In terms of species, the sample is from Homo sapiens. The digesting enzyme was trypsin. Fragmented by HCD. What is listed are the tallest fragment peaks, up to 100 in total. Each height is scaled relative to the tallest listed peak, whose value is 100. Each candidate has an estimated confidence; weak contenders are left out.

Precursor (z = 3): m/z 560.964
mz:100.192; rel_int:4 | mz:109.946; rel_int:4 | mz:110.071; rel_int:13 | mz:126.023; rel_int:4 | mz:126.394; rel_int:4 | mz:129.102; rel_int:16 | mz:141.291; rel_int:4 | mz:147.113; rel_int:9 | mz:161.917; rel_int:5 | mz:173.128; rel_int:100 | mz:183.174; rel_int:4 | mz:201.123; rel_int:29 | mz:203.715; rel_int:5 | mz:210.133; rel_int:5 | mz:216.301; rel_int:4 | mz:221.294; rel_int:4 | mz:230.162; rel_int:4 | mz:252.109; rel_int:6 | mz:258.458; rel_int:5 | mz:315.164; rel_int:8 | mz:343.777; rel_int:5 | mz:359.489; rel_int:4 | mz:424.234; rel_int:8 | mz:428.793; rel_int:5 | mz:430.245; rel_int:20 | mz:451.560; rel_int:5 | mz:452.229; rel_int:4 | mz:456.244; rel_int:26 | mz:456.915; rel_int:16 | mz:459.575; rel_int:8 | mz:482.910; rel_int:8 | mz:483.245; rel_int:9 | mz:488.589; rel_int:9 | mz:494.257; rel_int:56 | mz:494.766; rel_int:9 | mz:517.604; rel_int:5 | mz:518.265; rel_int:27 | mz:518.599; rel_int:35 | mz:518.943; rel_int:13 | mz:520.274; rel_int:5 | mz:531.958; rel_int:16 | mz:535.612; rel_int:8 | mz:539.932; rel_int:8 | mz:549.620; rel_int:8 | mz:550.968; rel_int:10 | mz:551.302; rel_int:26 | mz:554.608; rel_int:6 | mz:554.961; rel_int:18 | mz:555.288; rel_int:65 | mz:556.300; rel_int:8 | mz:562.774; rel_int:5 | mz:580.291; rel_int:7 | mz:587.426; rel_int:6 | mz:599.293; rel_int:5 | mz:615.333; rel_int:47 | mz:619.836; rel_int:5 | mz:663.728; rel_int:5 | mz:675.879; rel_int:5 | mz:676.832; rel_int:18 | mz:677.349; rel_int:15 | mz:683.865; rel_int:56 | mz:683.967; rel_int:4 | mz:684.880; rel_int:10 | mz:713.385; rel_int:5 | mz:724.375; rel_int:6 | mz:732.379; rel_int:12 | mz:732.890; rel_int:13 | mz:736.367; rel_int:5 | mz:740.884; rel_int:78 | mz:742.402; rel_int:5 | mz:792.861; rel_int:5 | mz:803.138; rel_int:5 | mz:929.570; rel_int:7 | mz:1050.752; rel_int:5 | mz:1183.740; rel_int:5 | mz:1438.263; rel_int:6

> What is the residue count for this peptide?
Number of residues: 14.

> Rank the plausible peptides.
SINHQIESPSERRK
Est. probability: 99%
Other possibilities: nothing close

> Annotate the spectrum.
- 173.128: a2
- 740.884: y12^2
- 555.288: p-NH3^3
- 683.865: y11^2
- 494.257: y12^3
- 615.333: y10^2
- 201.123: b2
- 551.302: y9^2
- 456.244: y11^3
- 430.245: y7^2
- 554.961: p-H2O^3
- 129.102: y1-H2O
- 110.071: imm(H)
- 732.379: y12-NH3^2
- 494.766: y8^2
- 147.113: y1
- 315.164: b3
- 580.291: b5
- 252.109: NH internal
- 230.162: y3^2
- 452.229: b4